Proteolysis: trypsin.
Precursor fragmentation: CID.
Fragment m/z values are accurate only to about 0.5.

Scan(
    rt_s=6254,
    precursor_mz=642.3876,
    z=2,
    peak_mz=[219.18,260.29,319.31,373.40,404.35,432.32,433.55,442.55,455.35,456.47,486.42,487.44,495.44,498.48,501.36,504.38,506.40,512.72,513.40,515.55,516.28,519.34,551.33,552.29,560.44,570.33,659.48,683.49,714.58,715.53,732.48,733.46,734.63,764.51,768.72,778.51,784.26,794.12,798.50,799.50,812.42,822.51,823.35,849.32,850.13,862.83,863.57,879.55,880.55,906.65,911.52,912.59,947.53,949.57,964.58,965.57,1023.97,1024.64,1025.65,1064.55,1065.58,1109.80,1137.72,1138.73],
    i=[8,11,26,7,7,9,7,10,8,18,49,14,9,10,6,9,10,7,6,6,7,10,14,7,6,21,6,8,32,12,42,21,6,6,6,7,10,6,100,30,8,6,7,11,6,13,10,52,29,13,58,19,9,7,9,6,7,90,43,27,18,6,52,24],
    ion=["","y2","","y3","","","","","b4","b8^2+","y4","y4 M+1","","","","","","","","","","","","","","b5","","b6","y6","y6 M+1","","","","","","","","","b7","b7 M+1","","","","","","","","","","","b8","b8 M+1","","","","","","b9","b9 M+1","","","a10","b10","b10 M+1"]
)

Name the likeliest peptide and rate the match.
GRLQDIDLLIK [99%]

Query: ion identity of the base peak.
m/z 798.50 is b7: the first 7 residues (GRLQDID), charge 1+.

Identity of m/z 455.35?
Peak m/z 455.35 -> b4: the first 4 residues (GRLQ), charge 1+.